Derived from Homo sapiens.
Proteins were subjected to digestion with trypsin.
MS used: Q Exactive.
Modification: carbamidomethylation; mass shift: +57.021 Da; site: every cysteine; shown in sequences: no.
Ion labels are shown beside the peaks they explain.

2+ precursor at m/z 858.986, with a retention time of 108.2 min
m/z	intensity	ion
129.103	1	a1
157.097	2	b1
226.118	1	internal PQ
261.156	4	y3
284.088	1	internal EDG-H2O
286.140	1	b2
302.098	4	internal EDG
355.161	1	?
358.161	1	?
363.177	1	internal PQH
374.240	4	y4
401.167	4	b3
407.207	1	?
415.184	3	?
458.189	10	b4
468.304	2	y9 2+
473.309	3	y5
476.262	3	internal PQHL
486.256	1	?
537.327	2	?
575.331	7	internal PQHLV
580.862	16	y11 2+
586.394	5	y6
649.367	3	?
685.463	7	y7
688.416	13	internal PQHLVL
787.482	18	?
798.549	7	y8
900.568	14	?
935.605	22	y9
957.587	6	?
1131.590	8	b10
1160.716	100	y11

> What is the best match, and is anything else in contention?
[+43.0058]-IEDGVPQHLVLVLGGK (0.90)

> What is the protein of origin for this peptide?
Collagen alpha-3(VI) chain (COL6A3, P12111), residues 1536 to 1551.

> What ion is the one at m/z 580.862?
mz=580.862; ion=y11 2+; description=the last 11 residues (PQHLVLVLGGK), charge 2+